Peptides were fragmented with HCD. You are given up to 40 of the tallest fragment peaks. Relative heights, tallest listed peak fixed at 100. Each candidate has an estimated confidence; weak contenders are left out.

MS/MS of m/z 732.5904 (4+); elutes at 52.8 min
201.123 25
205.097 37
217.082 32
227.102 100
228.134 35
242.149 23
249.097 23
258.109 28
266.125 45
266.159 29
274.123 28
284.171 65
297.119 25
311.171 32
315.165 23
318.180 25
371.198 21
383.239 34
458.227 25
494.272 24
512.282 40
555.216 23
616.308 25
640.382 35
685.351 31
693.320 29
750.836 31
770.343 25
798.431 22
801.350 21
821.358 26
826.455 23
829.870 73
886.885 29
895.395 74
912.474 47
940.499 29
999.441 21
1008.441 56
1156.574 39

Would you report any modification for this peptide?
None to report.

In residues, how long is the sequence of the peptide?
Number of residues: 26.

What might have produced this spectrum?
  AGVSLQELNPEMGTDNDSENWKEVHK (prob. 99%)

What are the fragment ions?
201.123 = internal SL, 217.082 = internal TD, 227.102 = internal PE, 228.134 = b3, 242.149 = internal LQ, 258.109 = internal QE, 266.159 = y2-H2O, 284.171 = y2, 315.165 = b4, 383.239 = y3, 458.227 = internal SLQE, 494.272 = y4-H2O, 512.282 = y4, 640.382 = y5, 685.351 = b7, 693.320 = y11++, 750.836 = y12++, 798.431 = b8, 801.350 = y13++, 821.358 = y14-NH3++, 826.455 = y6, 829.870 = y14++, 886.885 = y15-NH3++, 895.395 = y15++, 912.474 = b9, 940.499 = y7, 999.441 = y17-H2O++, 1008.441 = y17++, 1156.574 = y9

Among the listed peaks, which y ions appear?
y2, y3, y4, y5, y6, y7, y9, y11, y12, y13, y14, y15 and y17.

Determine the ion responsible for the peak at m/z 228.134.
Ion b3 is the peak at m/z 228.134: the first 3 residues (AGV), charge 1+.

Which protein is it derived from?
L-lactate dehydrogenase B chain (LDHB, P07195), residues 208 to 233.

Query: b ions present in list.
b3, b4, b7, b8 and b9.